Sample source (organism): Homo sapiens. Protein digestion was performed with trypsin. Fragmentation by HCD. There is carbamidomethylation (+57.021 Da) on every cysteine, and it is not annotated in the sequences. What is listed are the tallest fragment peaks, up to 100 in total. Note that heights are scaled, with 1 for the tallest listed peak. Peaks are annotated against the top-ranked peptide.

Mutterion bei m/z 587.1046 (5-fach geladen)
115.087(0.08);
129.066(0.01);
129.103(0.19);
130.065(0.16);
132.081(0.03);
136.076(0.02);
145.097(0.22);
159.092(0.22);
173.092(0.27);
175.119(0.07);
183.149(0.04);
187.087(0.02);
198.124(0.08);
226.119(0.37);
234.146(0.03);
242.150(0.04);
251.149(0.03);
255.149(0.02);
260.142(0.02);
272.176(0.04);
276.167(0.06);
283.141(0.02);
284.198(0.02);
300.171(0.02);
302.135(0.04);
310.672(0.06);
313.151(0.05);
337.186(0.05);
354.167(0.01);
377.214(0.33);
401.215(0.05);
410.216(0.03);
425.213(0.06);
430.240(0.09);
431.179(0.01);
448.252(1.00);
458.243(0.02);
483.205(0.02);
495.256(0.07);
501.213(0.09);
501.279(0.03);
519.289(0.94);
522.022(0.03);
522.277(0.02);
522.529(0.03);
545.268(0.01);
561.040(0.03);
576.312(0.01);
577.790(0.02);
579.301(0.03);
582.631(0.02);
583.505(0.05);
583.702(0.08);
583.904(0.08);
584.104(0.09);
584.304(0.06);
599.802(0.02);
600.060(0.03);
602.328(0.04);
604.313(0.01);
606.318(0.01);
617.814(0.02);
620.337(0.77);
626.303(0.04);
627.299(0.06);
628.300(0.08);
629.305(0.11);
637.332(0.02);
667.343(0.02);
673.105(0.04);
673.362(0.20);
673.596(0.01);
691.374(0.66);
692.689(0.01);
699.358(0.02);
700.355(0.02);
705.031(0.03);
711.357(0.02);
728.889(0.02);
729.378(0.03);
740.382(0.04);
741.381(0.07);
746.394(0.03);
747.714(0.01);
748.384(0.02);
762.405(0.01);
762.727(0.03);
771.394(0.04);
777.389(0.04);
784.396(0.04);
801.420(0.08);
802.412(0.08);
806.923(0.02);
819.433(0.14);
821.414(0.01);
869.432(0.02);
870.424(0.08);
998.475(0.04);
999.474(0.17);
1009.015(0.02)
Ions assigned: y1 (175.119), y2 (276.167), y3 (377.214), y4 (448.252), y5 (519.289), y6 (620.337), y6++ (310.672), y7 (691.374), y8 (819.433), y8++ (410.216), b2 (226.119), b3 (313.151), b5 (501.213), b6 (629.305), b14++ (771.394), b19+++ (705.031), b20+++ (747.714), y4-H2O (430.240), y5-H2O (501.279), y6-H2O (602.328), y7-H2O (673.362), y7-H2O++ (337.186), y8-H2O (801.420), y8-NH3 (802.412), y8-H2O++ (401.215), b5-H2O (483.205), a2 (198.124), precursor-H2O^5 (583.505), precursor-NH3^5 (583.702), int AT-CO (145.097), int AT (173.092), int LQ (242.150), int MK (260.142), int WL-CO (272.176), int WL (300.171), int GTWL (458.243), imm. W (159.092), precursor-NH3^5 iso1 (583.904), precursor-NH3^5 iso2 (584.104), precursor-NH3^5 iso3 (584.304)
Rank 1: PQSGMKPLTEGMRKNGTWLQATAATTR
Match confidence: firm, 99%
Monoisotopic mass: 2930.4855 Da
Precursor mass error: +0.4 ppm
Matched intensity: 76%